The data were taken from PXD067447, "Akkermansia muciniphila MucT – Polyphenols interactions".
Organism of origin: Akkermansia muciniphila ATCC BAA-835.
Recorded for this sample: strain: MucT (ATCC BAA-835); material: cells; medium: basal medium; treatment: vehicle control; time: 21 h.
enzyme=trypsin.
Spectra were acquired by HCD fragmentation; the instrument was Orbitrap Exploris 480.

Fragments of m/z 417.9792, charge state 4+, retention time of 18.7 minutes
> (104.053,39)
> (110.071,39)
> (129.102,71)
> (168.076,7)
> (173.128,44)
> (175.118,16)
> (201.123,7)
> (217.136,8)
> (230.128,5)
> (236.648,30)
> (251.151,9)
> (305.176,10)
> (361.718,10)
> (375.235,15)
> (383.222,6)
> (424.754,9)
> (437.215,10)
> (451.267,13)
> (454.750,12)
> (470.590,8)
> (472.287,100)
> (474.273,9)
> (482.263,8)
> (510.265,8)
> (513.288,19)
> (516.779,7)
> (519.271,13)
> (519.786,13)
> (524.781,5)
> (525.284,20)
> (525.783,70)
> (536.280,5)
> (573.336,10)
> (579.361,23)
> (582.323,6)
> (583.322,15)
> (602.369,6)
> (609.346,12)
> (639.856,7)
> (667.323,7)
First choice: MKMLKEADLHPSLR, probability 99%
Mods: none; Formula: C72H125N21O20S2; Precursor error: +1.5 ppm; Precursor neutral mass: 1667.888 Da; Stretches of unproven order: A7-D8, S12-L13
Explained peaks: 472.287 (y4); 173.128 (int(SL-CO)); 110.071 (imm. H); 104.053 (imm. M); 236.648 (y4++); 513.288 (y13+++); 175.118 (y1); 375.235 (y3); 583.322 (y10++); 519.271 (y9++); 454.750 (y8++); 609.346 (y5); 437.215 (int(ADLH)); 305.176 (y5++); 361.718 (y6++); 251.151 (int(LH)); 470.590 (y12+++); 510.265 (y9-H2O++); 639.856 (y11++); 201.123 (int(SL))